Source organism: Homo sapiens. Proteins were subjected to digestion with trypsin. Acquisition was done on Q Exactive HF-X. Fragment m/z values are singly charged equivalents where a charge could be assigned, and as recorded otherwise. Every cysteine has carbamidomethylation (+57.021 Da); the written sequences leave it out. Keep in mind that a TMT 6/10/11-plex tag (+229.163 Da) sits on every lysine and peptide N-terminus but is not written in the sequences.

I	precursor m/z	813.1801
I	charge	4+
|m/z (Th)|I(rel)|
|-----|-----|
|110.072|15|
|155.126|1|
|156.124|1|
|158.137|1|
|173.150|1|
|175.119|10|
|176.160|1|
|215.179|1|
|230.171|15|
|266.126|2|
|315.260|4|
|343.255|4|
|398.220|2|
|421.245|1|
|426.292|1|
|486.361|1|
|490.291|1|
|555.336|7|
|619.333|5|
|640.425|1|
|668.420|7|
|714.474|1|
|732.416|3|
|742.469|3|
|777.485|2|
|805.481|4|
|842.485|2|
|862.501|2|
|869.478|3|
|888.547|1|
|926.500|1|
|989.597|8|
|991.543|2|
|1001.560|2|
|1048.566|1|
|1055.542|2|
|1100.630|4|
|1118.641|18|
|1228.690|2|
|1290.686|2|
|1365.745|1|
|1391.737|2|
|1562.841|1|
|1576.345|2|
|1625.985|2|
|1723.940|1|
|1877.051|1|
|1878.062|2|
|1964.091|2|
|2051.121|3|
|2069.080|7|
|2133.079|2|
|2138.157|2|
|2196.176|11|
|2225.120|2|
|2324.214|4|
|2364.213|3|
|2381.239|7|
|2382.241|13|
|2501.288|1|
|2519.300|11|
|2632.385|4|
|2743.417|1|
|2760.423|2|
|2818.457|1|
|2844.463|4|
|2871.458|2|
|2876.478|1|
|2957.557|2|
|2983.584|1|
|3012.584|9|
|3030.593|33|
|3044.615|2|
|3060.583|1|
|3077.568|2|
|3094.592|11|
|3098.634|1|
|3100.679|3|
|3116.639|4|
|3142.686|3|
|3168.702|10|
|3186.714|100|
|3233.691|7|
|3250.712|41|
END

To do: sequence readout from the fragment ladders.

From precursor m/z 813.1801 and charge 4+, the neutral mass comes to 3248.691 Da.

y series, C-terminal end first, starting from the mass of water plus a proton (19.018):
y1 175.119: +156.101 = R
y(n) 888.547: +713.428 = an unread stretch
y(n) 989.597: +101.050 = T
y(n) 1118.641: +129.044 = E
y(n) 1290.686: +172.045 = a gap that fits D + G (order open)
y(n) 1391.737: +101.051 = T
y(n) 1877.051: +485.314 = a gap that fits K(+229.16) + Q (order open)
y(n) 1964.091: +87.040 = S
y(n) 2051.121: +87.030 = S
y(n) 2138.157: +87.036 = S
y(n) 2324.214: +186.057 = a gap that fits A + D, or E + G (order open)
y(n) 2381.239: +57.025 = G
y(n) 2760.423: +379.184 = an unread stretch
End of the y ladder to MH+: 489.28 = a gap that fits L/I + M(+15.99), or P + Y, after taking off the terminal +229.16 (order open)

The b ladder begins at 1.007 (a proton) and is read from the N-terminus:
b1 343.255: +342.248 = L/I with the terminal +229.16
b2 490.291: +147.036 = M(+15.99)
b3 619.333: +129.042 = E
b4 732.416: +113.083 = L/I
b5 869.478: +137.062 = H
b6 926.500: +57.022 = G
b7 1055.542: +129.042 = E

Joining the ladders at b 1055.542 and y 2138.157: 57.01 = G

That gives LM(ox)ELHGEGSSS<gap 485.314>T<gap 172.045>ET<gap 713.428>R; these steps do not settle the rest. Any L could be I.

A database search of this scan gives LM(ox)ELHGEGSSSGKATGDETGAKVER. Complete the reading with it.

Gap 485.314 -> GK(tmt)A (485.316)
Gap 172.045 -> GD (172.048)
Gap 713.428 -> GAK(tmt)VE (713.427)
Whole peptide: calculated 3248.692 Da, measured 3248.691.

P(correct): 99%
Annotated peaks: 1118.64 y8; 230.17 tag ion; 110.07 immonium H; 2382.24 y20 iso1; 175.12 y1; 989.60 y7; 2381.24 y20; 555.34 b3-CH4SO; 668.42 b4-CH4SO; 619.33 b3; 315.26 a1; 343.26 b1; 805.48 b5-CH4SO; 2324.21 y19; 1100.63 y8-H2O; 2364.21 y20-NH3; 732.42 b4; 869.48 b5; 2051.12 y16; 1391.74 y11; 1055.54 b7; 1290.69 y10; 1964.09 y15; 862.50 b6-CH4SO; 1878.06 y14 iso1; 991.54 b7-CH4SO; 2138.16 y17; 2760.42 y23; 1877.05 y14; 888.55 y6; 926.50 b6; 426.29 b2-CH4SO; 1048.57 b8-CH4SO; 2743.42 y23-NH3; 1723.94 b13-CH4SO; 490.29 b2; 2501.29 y21-NH3